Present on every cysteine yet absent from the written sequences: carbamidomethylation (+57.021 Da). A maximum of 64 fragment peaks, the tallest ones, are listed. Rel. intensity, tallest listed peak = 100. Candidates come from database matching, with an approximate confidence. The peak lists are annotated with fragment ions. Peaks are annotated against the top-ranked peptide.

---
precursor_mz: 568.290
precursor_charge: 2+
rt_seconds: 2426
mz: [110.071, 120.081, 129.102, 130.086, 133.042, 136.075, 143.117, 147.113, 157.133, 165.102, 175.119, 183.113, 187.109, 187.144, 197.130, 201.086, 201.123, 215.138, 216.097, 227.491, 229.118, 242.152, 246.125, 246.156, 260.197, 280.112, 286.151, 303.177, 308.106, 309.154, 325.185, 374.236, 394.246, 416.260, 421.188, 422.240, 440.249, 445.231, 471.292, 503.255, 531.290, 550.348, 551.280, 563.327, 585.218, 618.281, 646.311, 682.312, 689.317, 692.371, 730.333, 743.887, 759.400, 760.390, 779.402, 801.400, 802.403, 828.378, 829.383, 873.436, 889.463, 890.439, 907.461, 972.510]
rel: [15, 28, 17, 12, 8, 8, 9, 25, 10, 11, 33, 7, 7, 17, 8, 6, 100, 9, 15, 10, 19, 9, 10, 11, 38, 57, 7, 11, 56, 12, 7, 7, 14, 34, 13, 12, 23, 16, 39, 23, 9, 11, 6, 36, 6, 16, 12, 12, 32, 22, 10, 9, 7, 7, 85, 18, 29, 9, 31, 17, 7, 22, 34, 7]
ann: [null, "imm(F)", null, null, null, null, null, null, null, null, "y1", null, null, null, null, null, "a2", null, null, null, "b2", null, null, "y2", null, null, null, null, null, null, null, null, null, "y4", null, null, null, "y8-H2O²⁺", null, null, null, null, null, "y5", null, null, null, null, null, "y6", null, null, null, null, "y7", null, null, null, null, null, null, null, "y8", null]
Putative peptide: DLQSEFGIAR
Probability: 99%
Modifications: none
Elemental formula: C49H78N14O17
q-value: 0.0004
From protein: Tankyrase 1 binding protein 1 (TNKS1BP1, A0A3Q1N4H7)
Location: 832-841
Species: Bos taurus
Observed mass: 1134.565 Da
Order not fixed by the main ion series: D1-L2, G7-I8
Another precursor seems to contribute: VDVERDNLLDDLQR, charge 3, m/z 567.29; its peaks: 303.18: y2, 531.29: y4, 646.31: y5, 759.40: y6, 828.38: b7

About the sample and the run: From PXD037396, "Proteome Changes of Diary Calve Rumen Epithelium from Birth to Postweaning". Source organism: Bos taurus. Experimental condition: strain: Holstein; material: rumen epithelium. The enzyme used for digestion was trypsin. MS/MS on Q Exactive HF, fragmentation by HCD.